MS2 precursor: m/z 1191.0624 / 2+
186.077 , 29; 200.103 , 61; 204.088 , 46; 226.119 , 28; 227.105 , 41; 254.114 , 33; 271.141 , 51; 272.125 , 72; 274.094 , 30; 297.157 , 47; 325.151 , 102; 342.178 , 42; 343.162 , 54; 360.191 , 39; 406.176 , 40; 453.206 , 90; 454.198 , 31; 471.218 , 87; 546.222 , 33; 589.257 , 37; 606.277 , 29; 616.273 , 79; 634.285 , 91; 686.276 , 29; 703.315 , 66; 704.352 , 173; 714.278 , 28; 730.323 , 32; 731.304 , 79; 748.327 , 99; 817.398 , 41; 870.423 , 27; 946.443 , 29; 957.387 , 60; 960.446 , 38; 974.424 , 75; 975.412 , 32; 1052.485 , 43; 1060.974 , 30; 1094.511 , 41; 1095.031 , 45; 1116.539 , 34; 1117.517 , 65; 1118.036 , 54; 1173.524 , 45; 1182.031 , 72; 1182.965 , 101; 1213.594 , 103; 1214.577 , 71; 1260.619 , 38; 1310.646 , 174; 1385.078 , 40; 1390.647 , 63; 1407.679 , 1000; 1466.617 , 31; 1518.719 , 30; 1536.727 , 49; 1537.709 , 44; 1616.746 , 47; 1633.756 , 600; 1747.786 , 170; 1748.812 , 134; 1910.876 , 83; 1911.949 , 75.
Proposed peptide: EAAAQYNPEPPPPRTHYSNIE
Confidence in the match: near certain
Mods: none
Calculated mass: 2380.1084 Da
Error: +0.8 ppm
Cleavages seen: 14 of 20
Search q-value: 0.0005
Labelled peaks:
m/z 200.103: int. AQ
m/z 254.114: b3-18
m/z 271.141: int. AAQ
m/z 272.125: b3
m/z 325.151: b4-18
m/z 342.178: int. AAAQ
m/z 343.162: b4
m/z 453.206: b5-18
m/z 454.198: b5-17
m/z 471.218: b5
m/z 616.273: b6-18
m/z 634.285: b6
m/z 704.352: y12^2+
m/z 730.323: b7-18
m/z 731.304: b7-17
m/z 748.327: b7
m/z 817.398: y14^2+
m/z 870.423: b16-17^2+
m/z 957.387: b9-17
m/z 960.446: b17^2+
m/z 974.424: b9
m/z 1052.485: b19-17^2+
m/z 1060.974: b19^2+
m/z 1116.539: y9
m/z 1117.517: b20^2+
m/z 1118.036: y20-17^2+
m/z 1213.594: y10
m/z 1310.646: y11
m/z 1407.679: y12
m/z 1518.719: b14
m/z 1536.727: y13
m/z 1616.746: y14-17
m/z 1910.876: y16

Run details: Sample: Homo sapiens. Healthy donors gave serum before a meal and 3, 5, 7 and 9 h after a meal to follow how microbiota-derived (non-human) peptides in the bloodstream change over time after food intake. Serum peptidomes were searched against a combined human and human-microbiota protein database. Sample conditions: material: blood serum; clinical group: healthy; extract: endogenous peptides (below 10 kDa ultrafiltrate, C18 desalted). Enzyme field: none; sample not digested. Mass spectrometer used: Q Exactive HF.